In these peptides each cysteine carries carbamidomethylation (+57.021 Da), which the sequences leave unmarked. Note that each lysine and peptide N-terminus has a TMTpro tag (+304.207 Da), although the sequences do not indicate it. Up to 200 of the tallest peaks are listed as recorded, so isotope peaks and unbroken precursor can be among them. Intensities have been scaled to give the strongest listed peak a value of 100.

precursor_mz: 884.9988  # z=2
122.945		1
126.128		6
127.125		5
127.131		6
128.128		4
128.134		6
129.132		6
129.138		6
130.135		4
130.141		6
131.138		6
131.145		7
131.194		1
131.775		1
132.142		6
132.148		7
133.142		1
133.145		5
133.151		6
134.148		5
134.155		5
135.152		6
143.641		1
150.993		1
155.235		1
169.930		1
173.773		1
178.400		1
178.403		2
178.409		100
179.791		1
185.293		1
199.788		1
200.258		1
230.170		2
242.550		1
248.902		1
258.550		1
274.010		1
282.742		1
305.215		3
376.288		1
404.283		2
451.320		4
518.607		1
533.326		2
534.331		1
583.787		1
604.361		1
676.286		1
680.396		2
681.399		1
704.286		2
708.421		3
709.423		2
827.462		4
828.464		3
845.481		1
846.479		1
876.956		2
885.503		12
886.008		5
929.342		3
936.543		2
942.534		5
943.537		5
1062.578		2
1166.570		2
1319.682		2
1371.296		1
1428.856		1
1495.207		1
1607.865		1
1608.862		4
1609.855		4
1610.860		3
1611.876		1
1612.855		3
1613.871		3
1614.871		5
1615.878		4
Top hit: VEFFPHQEK 90%
Modifications: only the fixed ones; Elemental formula: C71[13C]14H127N15[15N]4O21; Error: +1.4 ppm; Matched intensity: 44%; Bond coverage: 7 of 8; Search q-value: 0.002; Protein's organism: Homo sapiens; Neutral mass: 1767.983 Da; Residues the ladder does not order: Q7-E8
Labelled peaks:
126.128 → reporter ion
127.125 → reporter ion
127.131 → reporter ion
128.128 → reporter ion
128.134 → reporter ion
129.132 → reporter ion
129.138 → reporter ion
130.135 → reporter ion
130.141 → reporter ion
131.138 → reporter ion
131.145 → reporter ion
132.142 → reporter ion
132.148 → reporter ion
133.142 → reporter ion
133.145 → reporter ion
133.151 → reporter ion
134.148 → reporter ion
134.155 → reporter ion
135.152 → reporter ion
305.215 → cleaved tag
376.288 → a1
404.283 → b1
451.320 → y1
533.326 → b2
534.331 → b2 isotope
680.396 → b3
681.399 → b3 isotope
708.421 → y3
709.423 → y3 isotope
827.462 → b4
828.464 → b4 isotope
845.481 → y4
846.479 → y4 isotope
942.534 → y5
943.537 → y5 isotope

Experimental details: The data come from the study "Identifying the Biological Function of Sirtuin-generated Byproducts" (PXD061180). Species of origin: Homo sapiens. Sample conditions: strain: HCT116; material: cell lysate; extract: soluble fraction after 48-58 °C heat gradient; multiplexed treatments: water control, O-acetyl-ADP-ribose, ADP-ribose, nicotinamide, NAD, AMP (1 mM each). Cleaved with trypsin. Recorded with HCD fragmentation (instrument: Orbitrap Fusion Lumos).